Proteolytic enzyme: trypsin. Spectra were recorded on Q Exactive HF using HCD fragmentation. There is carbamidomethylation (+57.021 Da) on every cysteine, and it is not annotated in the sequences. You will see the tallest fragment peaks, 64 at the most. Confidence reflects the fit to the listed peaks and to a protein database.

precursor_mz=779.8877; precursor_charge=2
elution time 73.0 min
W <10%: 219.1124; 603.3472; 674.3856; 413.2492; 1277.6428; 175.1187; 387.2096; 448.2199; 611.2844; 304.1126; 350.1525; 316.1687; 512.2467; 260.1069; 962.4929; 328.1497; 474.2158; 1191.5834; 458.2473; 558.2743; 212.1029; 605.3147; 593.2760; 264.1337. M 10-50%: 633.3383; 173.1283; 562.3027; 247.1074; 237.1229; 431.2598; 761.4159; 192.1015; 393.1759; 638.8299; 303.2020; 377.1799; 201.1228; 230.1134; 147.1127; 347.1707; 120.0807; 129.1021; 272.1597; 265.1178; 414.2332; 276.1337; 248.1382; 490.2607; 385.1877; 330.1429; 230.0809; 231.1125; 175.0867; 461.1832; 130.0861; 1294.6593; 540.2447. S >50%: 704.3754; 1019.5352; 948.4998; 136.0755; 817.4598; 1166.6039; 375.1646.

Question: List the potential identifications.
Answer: YTQFAMIAAMQGVK
How sure: 99%
Could also be: none in contention

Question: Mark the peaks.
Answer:
  120.08 imm(F)
  129.10 y1-H2O
  130.09 y1-NH3
  136.08 imm(Y)
  147.11 y1
  212.10 int. TQ-H2O
  219.11 int. FA
  230.11 int. TQ
  237.12 a2
  247.11 b2-H2O
  248.14 int. QF-CO
  260.11 int. MQ
  265.12 b2
  276.13 int. QF
  303.20 y3
  316.17 int. AMI
  347.17 int. QFA
  350.15 int. FAM
  375.16 b3-H2O
  377.18 int. TQF
  393.18 b3
  413.25 y4-H2O
  414.23 y4-NH3
  431.26 y4
  448.22 int. TQFA
  512.25 a4
  540.24 b4
  562.30 y5
  593.28 b5-H2O
  611.28 b5
  633.34 y6
  704.38 y7
  817.46 y8
  948.50 y9
  1019.54 y10
  1166.60 y11
  1277.64 y12-NH3
  1294.66 y12

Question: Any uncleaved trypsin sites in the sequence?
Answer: Zero.

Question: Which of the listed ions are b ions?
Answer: b2, b3, b4 and b5.

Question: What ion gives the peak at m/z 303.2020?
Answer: You are looking at y3 at m/z 303.2020, which corresponds to the last 3 residues (GVK), charge 1+.

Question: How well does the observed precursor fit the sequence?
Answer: That is an error of -4.8 ppm, since the calculated m/z is 779.8915.